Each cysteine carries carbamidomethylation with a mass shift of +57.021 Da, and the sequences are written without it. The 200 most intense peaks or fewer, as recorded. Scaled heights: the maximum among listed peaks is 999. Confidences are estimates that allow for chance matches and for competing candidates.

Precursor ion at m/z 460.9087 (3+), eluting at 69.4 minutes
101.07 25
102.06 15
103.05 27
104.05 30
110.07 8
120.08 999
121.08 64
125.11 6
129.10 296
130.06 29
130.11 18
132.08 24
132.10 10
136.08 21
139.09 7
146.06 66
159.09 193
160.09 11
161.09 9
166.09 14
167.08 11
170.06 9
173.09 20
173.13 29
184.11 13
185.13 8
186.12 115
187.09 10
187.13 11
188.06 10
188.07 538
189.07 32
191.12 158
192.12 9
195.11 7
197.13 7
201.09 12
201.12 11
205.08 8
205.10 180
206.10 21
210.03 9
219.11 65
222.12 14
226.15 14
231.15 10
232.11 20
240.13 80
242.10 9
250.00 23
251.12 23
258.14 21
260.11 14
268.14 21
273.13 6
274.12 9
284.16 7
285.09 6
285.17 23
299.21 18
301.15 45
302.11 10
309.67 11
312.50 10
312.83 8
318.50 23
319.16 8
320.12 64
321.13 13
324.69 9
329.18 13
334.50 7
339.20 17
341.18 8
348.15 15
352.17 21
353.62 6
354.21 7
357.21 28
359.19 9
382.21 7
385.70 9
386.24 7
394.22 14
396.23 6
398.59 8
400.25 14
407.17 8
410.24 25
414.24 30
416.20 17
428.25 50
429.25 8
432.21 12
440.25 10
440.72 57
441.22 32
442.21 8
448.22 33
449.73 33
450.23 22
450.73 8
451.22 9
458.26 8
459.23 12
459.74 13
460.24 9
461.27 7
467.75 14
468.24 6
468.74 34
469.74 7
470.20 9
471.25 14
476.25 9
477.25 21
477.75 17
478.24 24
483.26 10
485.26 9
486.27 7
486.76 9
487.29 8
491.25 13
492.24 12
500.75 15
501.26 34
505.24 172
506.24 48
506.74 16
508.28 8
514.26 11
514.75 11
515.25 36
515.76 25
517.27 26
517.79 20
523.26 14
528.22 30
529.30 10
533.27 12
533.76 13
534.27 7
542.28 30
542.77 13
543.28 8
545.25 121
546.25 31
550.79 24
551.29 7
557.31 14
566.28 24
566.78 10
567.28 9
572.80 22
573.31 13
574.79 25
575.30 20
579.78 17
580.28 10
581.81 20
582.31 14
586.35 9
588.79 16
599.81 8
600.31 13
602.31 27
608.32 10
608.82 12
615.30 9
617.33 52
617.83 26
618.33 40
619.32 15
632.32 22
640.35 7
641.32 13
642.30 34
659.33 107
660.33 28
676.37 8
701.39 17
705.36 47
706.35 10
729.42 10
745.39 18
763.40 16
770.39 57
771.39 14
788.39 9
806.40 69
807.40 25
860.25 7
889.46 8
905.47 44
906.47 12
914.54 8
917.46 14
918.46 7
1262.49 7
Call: FAEKVTSLGKDW
Probability correct: 99%
Modified residues: none
Precursor error: -3.1 ppm
Explained intensity: 49%
Cleavages seen: 11 of 11
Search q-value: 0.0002
Protein's organism: Homo sapiens
Observed mass: 1379.704 Da
Residues whose order the peaks leave open: none
Marked peaks: y1 at 205.10; y2 at 320.12; y3 at 448.22; y4 at 505.24; y5++ at 309.67; y6 at 705.36; y7 at 806.40; y8 at 905.47; y10++ at 581.81; y11++ at 617.33; b2 at 219.11; b3 at 348.15; b4 at 476.25; b6 at 676.37; b7 at 763.40; b7++ at 382.21; y1-H2O at 187.09; y2-H2O at 302.11; y5-H2O at 600.31; y5-NH3++ at 301.15; y7-H2O at 788.39; y9-H2O++ at 508.28; y10-H2O++ at 572.80; y11-H2O++ at 608.32; b5-H2O at 557.31; b7-H2O at 745.39; a2 at 191.12; int AE-CO at 173.09; int VT-CO at 173.13; int GK at 186.12; int AE at 201.09; int VT at 201.12; int EK-H2O at 240.13; int EK at 258.14; int LGK at 299.21; int AEK at 329.18; int EKV-H2O at 339.20; int EKV at 357.21; int TSLG at 359.19; int SLGK at 386.24; int LGKD at 414.24; int AEKV at 428.25; int EKVT at 458.26; immonium E at 102.06; immonium F at 120.08; immonium W at 159.09; immonium F isotope at 121.08; immonium W isotope at 160.09; int GK isotope at 187.13; a2 isotope at 192.12; y1 isotope at 206.10; y2 isotope at 321.13; int AEKV isotope at 429.25; y4 isotope at 506.24; y10-H2O++ isotope at 573.31; y10++ isotope at 582.31; y11-H2O++ isotope at 608.82; y11++ isotope at 617.83; y7 isotope at 807.40; y8 isotope at 906.47

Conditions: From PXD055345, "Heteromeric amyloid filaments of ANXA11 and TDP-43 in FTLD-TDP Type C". Sample origin: Homo sapiens. Recorded for this sample: material: prefrontal cortex, sarkosyl-insoluble filament extract; clinical group: FTLD-TDP type C; extract: sarkosyl-insoluble, chymotrypsin digest; fraction: 1. The protease here was chymotrypsin. MS/MS on Q Exactive Plus, fragmentation by HCD.